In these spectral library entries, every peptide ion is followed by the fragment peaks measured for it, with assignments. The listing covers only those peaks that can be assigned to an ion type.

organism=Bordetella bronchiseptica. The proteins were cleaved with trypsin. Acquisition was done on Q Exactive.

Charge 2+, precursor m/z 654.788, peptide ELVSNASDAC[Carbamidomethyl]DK
102.055	14	a1
129.102	32	y1-H2O
130.086	8	y1-NH3
133.043	4	immonium C(cam)
147.113	10	y1
159.112	6	int VS-CO
169.097	8	int VS-H2O
184.070	4	int SN-H2O
186.088	7	int NA
187.107	9	int VS
202.082	8	int SN
215.139	100	a2
225.123	13	b2-H2O
243.134	58	b2
262.141	14	y2
273.118	6	int SNA
276.064	4	int C[Carbamidomethyl]D
324.190	12	b3-H2O
422.171	25	y3
493.209	30	y4
608.236	14	y5
695.267	32	y6
766.305	23	y7
880.348	16	y8
967.378	52	y9
1066.445	16	y10
Certainty: 0.99

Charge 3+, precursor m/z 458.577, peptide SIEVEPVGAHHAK
102.056	15	immonium E
110.072	15	immonium H
129.103	11	y1-H2O
130.087	3	y1-NH3
147.113	6	y1
169.134	12	int PV-CO
173.129	100	a2
183.113	14	b2-H2O
197.129	4	int PV
201.124	44	b2
209.103	3	int AH
211.108	7	int EV-H2O
218.151	4	y2
229.118	11	int EV
243.134	1	int IE
266.125	2	int GAH
275.125	3	int HH
312.155	2	b3-H2O
330.169	3	b3
355.209	8	y3
358.161	2	int EVE
403.185	3	int GAHH
408.728	6	y8++
464.246	5	y9-H2O++
492.271	5	y4
563.305	2	y5
599.307	4	int PVGAHH
620.328	16	y6
719.396	6	y7
816.449	19	y8
927.481	2	y9-H2O
945.494	2	y9
Certainty: 0.99

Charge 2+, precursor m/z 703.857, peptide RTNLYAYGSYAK
129.102	65	y1-H2O
130.087	37	y1-NH3
136.076	100	immonium Y
147.113	50	y1
148.118	4	y1 M+1
200.140	11	y2-H2O
201.123	11	y2-NH3
218.150	30	y2
381.214	7	y3
485.288	6	b4
525.268	10	y5
620.351	7	a5
648.346	9	b5
719.384	19	b6
854.454	9	a7
882.439	5	b7
922.427	5	y8
939.469	6	b8
1008.481	10	b9-H2O
1026.495	18	b9
1161.563	14	a10
1189.570	7	b10
1232.601	11	y11-H2O
1260.594	8	b11
Certainty: 0.99

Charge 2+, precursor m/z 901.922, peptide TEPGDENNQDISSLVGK
101.071	10	immonium Q
102.055	7	immonium E
129.102	51	y1-H2O
130.086	16	y1-NH3
147.113	29	y1
186.124	18	y2-H2O
187.107	9	y2-NH3
203.102	27	a2
204.134	100	y2
231.097	12	b2
270.108	24	int PGD
303.202	34	y3
358.137	7	int ENN
399.150	16	int EPGD
416.283	7	y4
444.208	11	int QDIS
590.350	16	y6
703.435	8	y7
786.875	16	y15++
818.464	7	y8
1174.607	6	y11
1175.603	9	y11 M+1
1572.741	9	y15
Certainty: 0.99

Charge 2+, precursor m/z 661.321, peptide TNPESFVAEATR
102.055	5	immonium E
112.087	5	immonium R-NH3
120.081	16	immonium F
143.118	3	int VA-CO
158.092	5	y1-NH3
171.112	3	int VA
175.119	25	y1
188.103	8	a2
198.087	5	b2-H2O
199.071	13	b2-NH3
199.107	66	int PE-CO
207.113	4	int SF-CO
216.097	44	b2
227.102	68	int PE
235.107	5	int SF
259.139	6	y2-NH3
276.166	6	y2
296.123	18	b3-NH3
314.134	26	int PES
330.176	4	y3-NH3
347.203	24	y3
425.165	5	b4-NH3
461.202	12	int PESF
476.245	16	y4
544.776	8	y10-H2O++
545.268	4	y10-NH3++
547.283	62	y5
553.778	19	y10++
560.267	5	int PESFV
646.351	46	y6
793.418	36	y7
880.450	100	y8
991.479	6	y9-H2O
1009.493	40	y9
1088.532	3	y10-H2O
1106.546	86	y10
Certainty: 0.99

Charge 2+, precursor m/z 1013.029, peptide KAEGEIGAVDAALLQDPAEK
101.072	9	immonium Q
129.102	29	y1-H2O
141.102	10	int PA-CO
147.113	11	y1
169.097	19	int PA
200.138	6	b2
258.106	8	int AEG
258.145	14	y2-H2O
276.155	18	y2
298.140	18	int PAE
311.171	9	b3-H2O
316.113	9	int EGE
329.183	13	b3
347.194	15	y3
426.231	7	y4-H2O
444.245	100	y4
515.244	18	b5
559.271	21	y5
600.333	10	a6
628.327	19	b6
670.301	7	y6-NH3
687.331	13	y6
756.384	11	b8
800.411	16	y7
855.461	7	b9
913.499	7	y8
970.487	10	b10
984.534	10	y9
1041.524	7	b11
1055.568	13	y10
1112.549	8	b12
1170.610	11	y11
1225.630	16	b13
1269.671	11	y12
1397.715	25	y14
1581.791	10	b16
1582.789	13	b16 M+1
Certainty: 0.99